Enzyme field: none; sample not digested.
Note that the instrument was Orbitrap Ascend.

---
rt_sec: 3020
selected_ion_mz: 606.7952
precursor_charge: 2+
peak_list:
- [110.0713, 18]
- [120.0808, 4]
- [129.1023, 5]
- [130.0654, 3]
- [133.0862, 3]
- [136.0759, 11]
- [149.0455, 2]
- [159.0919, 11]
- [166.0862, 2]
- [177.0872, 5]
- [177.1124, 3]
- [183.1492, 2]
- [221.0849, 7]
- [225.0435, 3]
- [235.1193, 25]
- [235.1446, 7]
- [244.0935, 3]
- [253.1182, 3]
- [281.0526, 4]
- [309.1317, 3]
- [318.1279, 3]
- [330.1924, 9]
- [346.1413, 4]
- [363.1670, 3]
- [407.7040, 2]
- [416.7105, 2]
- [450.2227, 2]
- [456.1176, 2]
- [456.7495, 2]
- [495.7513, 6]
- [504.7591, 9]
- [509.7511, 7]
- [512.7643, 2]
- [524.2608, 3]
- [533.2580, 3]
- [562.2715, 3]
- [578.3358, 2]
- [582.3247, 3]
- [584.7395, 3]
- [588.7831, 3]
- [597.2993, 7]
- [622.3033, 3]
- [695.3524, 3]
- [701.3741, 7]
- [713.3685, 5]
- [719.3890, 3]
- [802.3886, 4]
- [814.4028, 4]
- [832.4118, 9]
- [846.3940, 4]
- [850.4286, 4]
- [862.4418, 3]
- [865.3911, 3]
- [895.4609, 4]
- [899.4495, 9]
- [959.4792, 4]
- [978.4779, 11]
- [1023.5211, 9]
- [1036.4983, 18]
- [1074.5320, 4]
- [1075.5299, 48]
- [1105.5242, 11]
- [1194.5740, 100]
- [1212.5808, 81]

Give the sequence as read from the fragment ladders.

The precursor, m/z 606.7952 with charge state 2+, has neutral mass 1211.576 Da.

y series, read from the C-terminus, beginning at water plus a proton (19.018):
y2 177.0872: +158.0694 = possibly A + S, or G + T (order not shown)
y3 363.1670: +186.0798 = W
y5 622.3033: +259.1363 = possibly K + M (order not shown)
y7 865.3911: +243.0878 = possibly D + Q, or E + N, or G + W (order not shown)
y8 978.4779: +113.0868 = L/I
y9 1075.5299: +97.0520 = P
End of the y ladder to MH+: 137.05 = H

The b ions, taken from the N-terminus, build up from a proton (1.007):
b2 235.1193: +234.1120 = possibly A + Y, or F + S, or H + P (order not shown)
b? 719.3890: +484.2697 = a gap (residues unknown)
b? 850.4286: +131.0396 = M
b? 1036.4983: +186.0697 = W
Taking water and the last b ion from MH+ leaves 158.07 = possibly A + S, or G + T (order not shown)

Across the two ladders, b 719.3890 to the complement of y 622.3033: 128.10 = K

Reading, N- to C-terminus: HPL[gap 243.0878]KMW[gap 158.0694] (unresolved stretches are given as masses). L stands for leucine or isoleucine, which have the same mass.

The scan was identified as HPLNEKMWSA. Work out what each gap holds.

243.0878: NE, 243.086 by calculation
158.0694: SA, 158.069 by calculation
Its calculated mass is 1211.576 Da, and the precursor gives 1211.576.

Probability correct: 99%
What each peak is: 177.0872 y2 +SA, 363.1670 y3 +W, 622.3033 y5 +KM, 865.3911 y7 +NE, 978.4779 y8 +L, 1075.5299 y9 +P, 235.1193 b2 +HP, 719.3890 b6, 850.4286 b7 +M, 1036.4983 b8 +W, 562.2715 b9^2 +S, 330.1924 b3-18, 701.3741 b6-18, 832.4118 b7-18, 416.7105 b7-18^2, 509.7511 b8-18^2, 1105.5242 b9-18, 1212.5808 precursor, 533.2580 internal-KMWS, 582.3247 internal-PLNEK, 713.3685 internal-PLNEKM, 110.0713 immonium H, 159.0919 immonium W